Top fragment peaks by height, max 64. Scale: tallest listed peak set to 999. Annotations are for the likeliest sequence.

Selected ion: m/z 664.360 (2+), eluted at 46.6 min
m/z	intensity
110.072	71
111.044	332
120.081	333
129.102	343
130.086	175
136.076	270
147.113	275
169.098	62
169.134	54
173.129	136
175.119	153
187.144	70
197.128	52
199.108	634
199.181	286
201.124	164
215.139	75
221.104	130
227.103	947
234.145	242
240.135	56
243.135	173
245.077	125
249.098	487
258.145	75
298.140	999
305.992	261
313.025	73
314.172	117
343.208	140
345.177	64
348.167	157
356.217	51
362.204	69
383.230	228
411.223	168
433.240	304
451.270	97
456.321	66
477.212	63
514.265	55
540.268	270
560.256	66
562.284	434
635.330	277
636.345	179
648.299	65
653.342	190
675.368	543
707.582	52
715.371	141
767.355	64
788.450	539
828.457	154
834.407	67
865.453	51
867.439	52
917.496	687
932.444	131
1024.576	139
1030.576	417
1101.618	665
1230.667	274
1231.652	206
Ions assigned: 147.113: y_1 +K | 234.145: y_2 +S | 362.204: y_3 +Q | 433.240: y_4 +A | 562.284: y_5 +E | 675.368: y_6 +L | 788.450: y_7 +L | 917.496: y_8 +E | 1030.576: y_9 +L | 1101.618: y_10 +A | 1230.667: y_11 +E | 227.103: b_2 +PE | 298.140: b_3 +A | 411.223: b_4 +L | 540.268: b_5 +E | 129.102: y_1-H2O | 130.086: y_1-NH3 | 345.177: y_3-NH3 | 199.108: a_2 | 383.230: a_4 | 215.139: int LE-CO | 243.135: int LE | 314.172: int EAL | 356.217: int LEL
Hits: {"PEALELLEAQSK": "confident"}
Molecular formula: C58H98N14O21
Explained intensity: 61%
Organism: Homo sapiens
Measured neutral mass: 1326.705 Da

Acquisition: Sampled organism(s): Homo sapiens. Protein cleavage by trypsin. Precursors were fragmented using HCD.